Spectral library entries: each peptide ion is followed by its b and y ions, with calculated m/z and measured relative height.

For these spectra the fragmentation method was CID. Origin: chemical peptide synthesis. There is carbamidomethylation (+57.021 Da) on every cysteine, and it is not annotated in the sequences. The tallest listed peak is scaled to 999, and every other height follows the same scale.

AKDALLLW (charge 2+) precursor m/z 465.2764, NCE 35
mz[200.1394] = 40 = b2
mz[205.0972] = 699 = y1
mz[318.1812] = 549 = y2
mz[363.2314] = 30 = b7++
mz[386.2034] = 70 = b4
mz[431.2653] = 280 = y3
mz[499.2875] = 360 = b5
mz[544.3494] = 60 = y4
mz[612.3715] = 559 = b6
mz[725.4556] = 999 = b7
mz[730.4134] = 70 = y6

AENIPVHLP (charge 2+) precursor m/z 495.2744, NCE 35
mz[201.0870] = 50 = b2
mz[229.1547] = 20 = y2
mz[315.1299] = 120 = b3
mz[338.2130] = 10 = y6++
mz[366.2136] = 50 = y3
mz[381.2007] = 10 = b7++
mz[395.2345] = 50 = y7++
mz[428.2140] = 679 = b4
mz[437.7427] = 100 = b8++
mz[459.7558] = 30 = y8++
mz[465.2820] = 30 = y4
mz[562.3348] = 999 = y5
mz[624.3351] = 20 = b6
mz[675.4188] = 50 = y6
mz[789.4617] = 140 = y7
mz[874.4781] = 80 = b8

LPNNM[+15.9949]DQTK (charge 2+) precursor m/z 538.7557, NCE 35
mz[211.1441] = 30 = b2
mz[248.1605] = 120 = y2
mz[376.2191] = 10 = y3
mz[433.6873] = 80 = y7++
mz[439.2299] = 10 = b4
mz[482.2137] = 999 = y8++
mz[491.2460] = 50 = y4
mz[586.2654] = 20 = b5
mz[638.2814] = 30 = y5
mz[752.3243] = 70 = y6
mz[829.3509] = 150 = b7
mz[866.3672] = 220 = y7
mz[930.3986] = 40 = b8
mz[963.4200] = 50 = y8

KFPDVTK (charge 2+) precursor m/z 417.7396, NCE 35
mz[147.1128] = 40 = y1
mz[248.1605] = 30 = y2
mz[276.1707] = 120 = b2
mz[347.2289] = 220 = y3
mz[353.6921] = 20 = y6++
mz[462.2558] = 20 = y4
mz[488.2504] = 140 = b4
mz[559.3086] = 999 = y5
mz[587.3188] = 20 = b5
mz[688.3665] = 110 = b6
mz[706.3770] = 589 = y6

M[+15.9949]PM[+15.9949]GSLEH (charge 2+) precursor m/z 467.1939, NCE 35
mz[156.0768] = 599 = y1
mz[245.0954] = 599 = b2
mz[285.1194] = 200 = y2
mz[345.1498] = 200 = y6++
mz[392.1308] = 200 = b3
mz[393.6762] = 400 = y7++
mz[398.2034] = 400 = y3
mz[449.1523] = 300 = b4
mz[485.2354] = 200 = y4
mz[542.2569] = 899 = y5
mz[649.2684] = 100 = b6
mz[689.2923] = 999 = y6
mz[778.3110] = 799 = b7
mz[786.3451] = 200 = y7

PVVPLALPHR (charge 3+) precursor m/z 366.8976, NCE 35
mz[156.5926] = 20 = y2++
mz[175.1190] = 40 = y1
mz[197.1284] = 60 = b2
mz[205.1190] = 300 = y3++
mz[261.6610] = 80 = y4++
mz[296.1969] = 70 = b3
mz[297.1795] = 30 = y5++
mz[312.1779] = 50 = y2
mz[353.7216] = 20 = y6++
mz[393.2496] = 30 = b4
mz[402.2480] = 130 = y7++
mz[409.2306] = 999 = y3
mz[451.7822] = 150 = y8++
mz[462.7869] = 30 = b9++
mz[501.3164] = 30 = y9++
mz[506.3337] = 90 = b5
mz[522.3147] = 70 = y4
mz[577.3708] = 659 = b6
mz[593.3518] = 40 = y5
mz[690.4549] = 70 = b7